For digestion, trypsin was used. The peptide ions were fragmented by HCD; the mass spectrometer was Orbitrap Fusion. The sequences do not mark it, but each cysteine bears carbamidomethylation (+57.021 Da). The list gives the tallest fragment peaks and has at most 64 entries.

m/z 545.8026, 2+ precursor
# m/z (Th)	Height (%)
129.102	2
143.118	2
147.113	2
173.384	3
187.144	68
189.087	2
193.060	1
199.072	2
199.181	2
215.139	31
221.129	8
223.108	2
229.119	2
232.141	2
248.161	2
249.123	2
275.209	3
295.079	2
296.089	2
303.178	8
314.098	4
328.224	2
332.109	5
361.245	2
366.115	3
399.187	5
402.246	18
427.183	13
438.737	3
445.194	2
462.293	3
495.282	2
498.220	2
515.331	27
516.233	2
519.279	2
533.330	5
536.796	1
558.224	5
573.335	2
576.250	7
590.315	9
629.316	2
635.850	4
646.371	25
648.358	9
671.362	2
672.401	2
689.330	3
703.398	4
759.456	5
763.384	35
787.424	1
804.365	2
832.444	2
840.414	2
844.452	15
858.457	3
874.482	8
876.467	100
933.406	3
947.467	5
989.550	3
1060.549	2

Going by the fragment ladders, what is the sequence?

The neutral mass of the precursor (m/z 545.8026, 2+) is 1089.591 Da.

y series, C-terminal residue first, counted from water plus a proton (19.018):
y1 147.113: +128.095 = K
y2 248.161: +101.048 = T
y3 361.245: +113.084 = L/I
y4 462.293: +101.048 = T
y5 533.330: +71.037 = A
y6 648.358: +115.028 = D
y7 763.384: +115.026 = D
y8 876.467: +113.083 = L/I
y9 989.550: +113.083 = L/I
MH+ minus the last y ion: 101.05 = T

b series, read from the N-terminus, beginning at a proton (1.007):
b2 215.139: +214.132 = a gap, perhaps L/I + T
b3 328.224: +113.085 = L/I
b? 629.316: +301.092 = a gap, perhaps D + W

The peptide matched here is TLLDDATLTK; its mass is calculated as 1089.592 Da. Caveat: nothing in these steps tells L from I.

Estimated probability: 99%
Identified fragments: {"y1-H2O": 129.102, "y1": 147.113, "a2": 187.144, "b2": 215.139, "int. LD": 229.119, "y2": 248.161, "b3": 328.224, "y3": 361.245, "y8++": 438.737, "y4": 462.293, "y9++": 495.282, "y5": 533.330, "precursor-H2O++": 536.796, "b6": 629.316, "y6": 648.358, "y7": 763.384, "y8-H2O": 858.457, "y8": 876.467, "y9": 989.550}
Probably mixed in: M[+15.9949]M[+15.9949]APILDEIAEDKK, charge 3, m/z 545.94; its peaks: y2 275.209, b2 295.079, b3 366.115, y4 519.279, b5 576.250, y5 590.315, y6 703.398, b7 804.365, y7 832.444, b8 933.406, y8 947.467, y9 1060.549